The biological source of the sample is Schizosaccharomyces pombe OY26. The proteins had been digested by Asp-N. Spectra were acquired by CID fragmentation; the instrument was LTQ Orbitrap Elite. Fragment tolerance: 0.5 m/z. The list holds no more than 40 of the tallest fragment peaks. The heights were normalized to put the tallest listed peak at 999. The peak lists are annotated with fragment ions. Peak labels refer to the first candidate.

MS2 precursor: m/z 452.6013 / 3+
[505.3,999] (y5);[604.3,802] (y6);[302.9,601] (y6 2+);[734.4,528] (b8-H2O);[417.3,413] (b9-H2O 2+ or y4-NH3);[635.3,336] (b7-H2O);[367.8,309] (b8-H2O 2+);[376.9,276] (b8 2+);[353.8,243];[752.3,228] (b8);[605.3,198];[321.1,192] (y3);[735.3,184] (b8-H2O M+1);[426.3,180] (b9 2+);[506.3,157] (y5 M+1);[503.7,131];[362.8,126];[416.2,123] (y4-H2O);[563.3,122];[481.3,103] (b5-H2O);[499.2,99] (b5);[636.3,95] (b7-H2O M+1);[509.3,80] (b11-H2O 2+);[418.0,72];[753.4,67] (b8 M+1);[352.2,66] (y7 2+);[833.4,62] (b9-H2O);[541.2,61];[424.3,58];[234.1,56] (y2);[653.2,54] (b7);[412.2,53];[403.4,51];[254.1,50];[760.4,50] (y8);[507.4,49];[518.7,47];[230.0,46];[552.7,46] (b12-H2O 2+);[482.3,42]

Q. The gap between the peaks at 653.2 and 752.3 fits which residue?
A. The observed gap, 99.1, agrees with the residue mass of valine (V), 99.1.

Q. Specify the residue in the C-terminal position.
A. K (lysine).

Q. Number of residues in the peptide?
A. Length: 14 residues.

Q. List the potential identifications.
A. EGKALPGVVALSSK
Estimated confidence: 99%

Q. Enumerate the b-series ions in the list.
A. b5, b7, b8 and b9.

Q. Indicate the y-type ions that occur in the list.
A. y2, y3, y5, y6, y7 and y8.

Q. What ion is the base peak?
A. m/z 505.3 is identified as y5, representing the last 5 residues (ALSSK), charge 1+.